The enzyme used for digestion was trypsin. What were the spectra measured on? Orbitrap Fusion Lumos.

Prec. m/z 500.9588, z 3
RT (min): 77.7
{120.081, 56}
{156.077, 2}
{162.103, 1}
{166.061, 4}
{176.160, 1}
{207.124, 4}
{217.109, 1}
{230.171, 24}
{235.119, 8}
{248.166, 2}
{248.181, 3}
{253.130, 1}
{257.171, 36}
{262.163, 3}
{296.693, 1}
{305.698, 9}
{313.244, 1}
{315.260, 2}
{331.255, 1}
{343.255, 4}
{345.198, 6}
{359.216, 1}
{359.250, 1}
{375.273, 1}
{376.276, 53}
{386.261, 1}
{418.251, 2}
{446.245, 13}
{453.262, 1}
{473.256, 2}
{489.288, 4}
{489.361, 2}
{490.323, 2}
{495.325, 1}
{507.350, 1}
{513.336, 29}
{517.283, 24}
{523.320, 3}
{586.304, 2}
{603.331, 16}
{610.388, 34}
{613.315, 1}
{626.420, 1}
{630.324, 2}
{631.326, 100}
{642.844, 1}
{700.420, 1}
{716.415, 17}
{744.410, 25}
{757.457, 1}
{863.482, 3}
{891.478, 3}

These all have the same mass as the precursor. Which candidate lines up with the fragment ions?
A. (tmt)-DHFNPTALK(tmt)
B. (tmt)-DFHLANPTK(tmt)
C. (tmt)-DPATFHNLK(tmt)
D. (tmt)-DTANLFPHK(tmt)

(tmt)-DTANLFPHK(tmt), listed as D.

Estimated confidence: 99%
Marked peaks: imm(F) at 120.08, PH-28 internal at 207.12, intact tag at 230.17, PH internal at 235.12, y2^2+ at 257.17, y3^2+ at 305.70, b1 at 345.20, y1-17 at 359.25, y1 at 376.28, a2 at 418.25, b2 at 446.25, a3 at 489.29, y2-18 at 495.33, y2 at 513.34, b3 at 517.28, a4 at 603.33, y3 at 610.39, b4-18 at 613.32, b4 at 631.33, a5 at 716.42, b5 at 744.41, y4 at 757.46, a6 at 863.48, b6 at 891.48